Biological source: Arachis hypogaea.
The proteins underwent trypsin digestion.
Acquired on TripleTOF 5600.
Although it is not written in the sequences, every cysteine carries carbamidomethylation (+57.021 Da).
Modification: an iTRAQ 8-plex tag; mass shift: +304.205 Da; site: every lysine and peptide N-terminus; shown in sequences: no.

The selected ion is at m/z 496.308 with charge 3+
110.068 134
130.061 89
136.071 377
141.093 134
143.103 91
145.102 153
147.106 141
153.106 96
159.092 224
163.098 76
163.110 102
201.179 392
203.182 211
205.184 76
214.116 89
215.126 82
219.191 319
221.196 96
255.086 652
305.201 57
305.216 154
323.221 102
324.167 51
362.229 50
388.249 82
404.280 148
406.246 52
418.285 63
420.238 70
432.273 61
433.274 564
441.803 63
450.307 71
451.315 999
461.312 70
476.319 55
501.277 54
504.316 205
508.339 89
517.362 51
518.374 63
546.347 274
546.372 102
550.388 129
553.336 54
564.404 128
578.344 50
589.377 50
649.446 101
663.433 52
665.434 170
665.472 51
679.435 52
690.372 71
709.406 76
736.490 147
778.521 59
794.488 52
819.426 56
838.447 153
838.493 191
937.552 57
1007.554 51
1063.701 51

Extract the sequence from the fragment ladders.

The neutral mass is 1485.902 Da for the 3+ precursor at m/z 496.308.

Stepping through the y ions from the C-terminus, beginning from water plus a proton (19.018):
y1 451.315: +432.297 = K(+304.21)
y2 550.388: +99.073 = V
y3 649.446: +99.058 = V
Last y -> MH+ (whole peptide): 837.46 = a stretch that the mass alone does not identify

In the b series, reading runs from the N-terminus and begins at a proton (1.007):
b1 433.274: +432.267 = Q with the terminal +304.21
b2 546.347: +113.073 = L/I
b3 709.406: +163.059 = Y
b4 838.447: +129.041 = E
Step from the final b ion to the whole peptide (MH+ - H2O): 630.45 = a stretch that the mass alone does not identify

Match: QLYEVVK, calculated mass 1485.902 Da. Note that the steps do not separate L from I.

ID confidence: 0.99
Explained peaks: 451.315 is y1, 433.274 is b1, 136.071 is imm Y, 546.347 is b2, 838.447 is b4, 550.388 is y2, 649.446 is y3, 709.406 is b3